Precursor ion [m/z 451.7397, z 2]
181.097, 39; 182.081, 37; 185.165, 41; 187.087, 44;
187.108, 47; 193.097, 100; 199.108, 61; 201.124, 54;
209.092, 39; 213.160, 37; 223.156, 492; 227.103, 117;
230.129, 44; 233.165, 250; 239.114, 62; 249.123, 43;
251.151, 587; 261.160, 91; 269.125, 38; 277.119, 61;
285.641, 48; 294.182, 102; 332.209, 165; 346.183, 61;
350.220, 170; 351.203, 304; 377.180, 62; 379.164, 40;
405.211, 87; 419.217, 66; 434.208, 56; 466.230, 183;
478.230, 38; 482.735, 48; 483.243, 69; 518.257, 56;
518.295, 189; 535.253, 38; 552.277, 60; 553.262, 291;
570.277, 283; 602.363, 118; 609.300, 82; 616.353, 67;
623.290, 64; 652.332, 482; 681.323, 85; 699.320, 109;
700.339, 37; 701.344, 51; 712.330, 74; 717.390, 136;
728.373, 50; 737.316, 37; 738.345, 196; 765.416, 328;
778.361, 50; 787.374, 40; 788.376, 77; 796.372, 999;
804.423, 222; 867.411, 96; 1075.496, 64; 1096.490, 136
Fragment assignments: 185.17 = int. LV-CO | 187.11 = int. VS | 213.16 = int. LV | 223.16 = a2 | 251.15 = b2 | 294.18 = y2 | 332.21 = b3-H2O | 350.22 = b3 | 351.20 = y3 | 466.23 = y4 | 535.25 = b5-NH3 | 552.28 = b5 | 553.26 = y5 | 609.30 = b6 | 652.33 = y6 | 765.42 = y7
Likeliest peptide: HLVSN[Deamidated]GFK
Confidence: 99%
Modified residues: deamidation on N5
Precursor mass error: -1.0 ppm
Explained intensity: 41%
Source protein: Aspartyl aminopeptidase 4 (APE4, P38821)
Species: Saccharomyces cerevisiae

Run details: Species: Saccharomyces cerevisiae. The study asks whether structural motifs in yeast nucleoporins drive co-translational assembly of nuclear pore subcomplexes. Quantitative mass spectrometry of StrepII-tagged Nsp1 pull-downs compared complex composition between Nup57 wild-type and Nup57 mutant strains (alpha-beta domain deletion and CCS1 chimeras with Nup82). Sample conditions: material: affinity pull-down eluate. The proteins had been digested by trypsin. Recorded on Orbitrap Fusion Lumos. The peak lists were processed by MaxQuant, which moves fragments of known charge to their 1+ m/z.